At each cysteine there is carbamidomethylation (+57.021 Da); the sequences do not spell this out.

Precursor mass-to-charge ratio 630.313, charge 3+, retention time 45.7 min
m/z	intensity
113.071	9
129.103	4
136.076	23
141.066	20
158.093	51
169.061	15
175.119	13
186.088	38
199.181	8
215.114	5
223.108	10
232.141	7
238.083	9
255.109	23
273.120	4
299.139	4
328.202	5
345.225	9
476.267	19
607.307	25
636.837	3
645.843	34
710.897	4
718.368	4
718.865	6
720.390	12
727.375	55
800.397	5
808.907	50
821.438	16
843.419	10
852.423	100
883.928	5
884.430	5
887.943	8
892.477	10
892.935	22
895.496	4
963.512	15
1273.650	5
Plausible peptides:
1. NASYYGNRAATLMMLGR: confident, 99%
Theoretical neutral mass: 1887.9084 Da
Explained intensity: 84%
Source protein: DnaJ homolog subfamily C member 7 (DNAJC7, Q99615)
Residues: 61-77
Species: Homo sapiens
Measured neutral mass: 1887.917 Da
Order not shown by the fragments: G6-R8
Fragment matches:
y1: 175.119
y2: 232.141
y3: 345.225
y4: 476.267
y5: 607.307
y6: 720.390
y7: 821.438
y8: 892.477
y9: 963.512
y12++: 645.843
y13++: 727.375
y14++: 808.907
y15++: 852.423
y16++: 887.943
b2: 186.088
b3: 273.120
y2-NH3: 215.114
y3-NH3: 328.202
y12-NH3: 1273.650
y12-H2O++: 636.837
y13-H2O++: 718.368
y13-NH3++: 718.865
y14-NH3++: 800.397
y15-H2O++: 843.419
b2-NH3: 169.061
b3-H2O: 255.109
a2: 158.093
Imm-Y: 136.076

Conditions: Biological source: Homo sapiens. The proteins underwent trypsin digestion. Which fragmentation method? HCD.